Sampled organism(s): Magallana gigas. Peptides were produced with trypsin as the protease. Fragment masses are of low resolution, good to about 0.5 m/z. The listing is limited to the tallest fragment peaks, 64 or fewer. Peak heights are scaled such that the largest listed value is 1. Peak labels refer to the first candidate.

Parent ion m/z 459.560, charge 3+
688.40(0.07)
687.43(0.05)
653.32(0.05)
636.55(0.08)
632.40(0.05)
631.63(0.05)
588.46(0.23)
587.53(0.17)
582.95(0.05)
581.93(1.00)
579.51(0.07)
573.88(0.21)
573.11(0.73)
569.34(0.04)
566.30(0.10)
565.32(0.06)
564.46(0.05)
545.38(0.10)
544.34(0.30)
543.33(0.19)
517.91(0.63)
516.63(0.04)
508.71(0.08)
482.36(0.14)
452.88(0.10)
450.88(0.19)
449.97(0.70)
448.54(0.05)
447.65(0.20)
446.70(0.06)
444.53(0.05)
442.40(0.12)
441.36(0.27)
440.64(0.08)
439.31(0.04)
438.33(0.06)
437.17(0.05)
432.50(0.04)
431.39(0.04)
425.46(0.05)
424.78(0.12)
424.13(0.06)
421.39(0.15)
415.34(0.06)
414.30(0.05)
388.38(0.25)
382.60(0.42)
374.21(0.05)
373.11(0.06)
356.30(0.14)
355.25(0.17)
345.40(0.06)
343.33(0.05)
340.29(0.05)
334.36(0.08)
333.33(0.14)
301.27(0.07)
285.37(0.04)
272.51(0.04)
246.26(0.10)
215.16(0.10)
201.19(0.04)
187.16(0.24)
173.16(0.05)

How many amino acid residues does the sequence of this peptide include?
It contains 13 residues.

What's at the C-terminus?
R = arginine.

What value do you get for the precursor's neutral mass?
Subtract 1.00728 from the m/z and multiply the result by 3: 1375.658 Da.

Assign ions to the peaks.
y5 at 569.34, y8(2+) at 424.78, y10(2+) at 517.91, y11(2+) at 581.93, y11(3+) at 388.38, y12(3+) at 421.39, b4 at 414.30, b11(3+) at 382.60, a2 at 187.16, b2 or y2-NH3 at 215.16, y4 or y9(2+) at 482.36

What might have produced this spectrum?
DVQADHAASHLGR
Chance of being right: 99%
Next best: none in contention

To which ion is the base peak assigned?
m/z 581.93: y11(2+), the last 11 residues (QADHAASHLGR), charge 2+.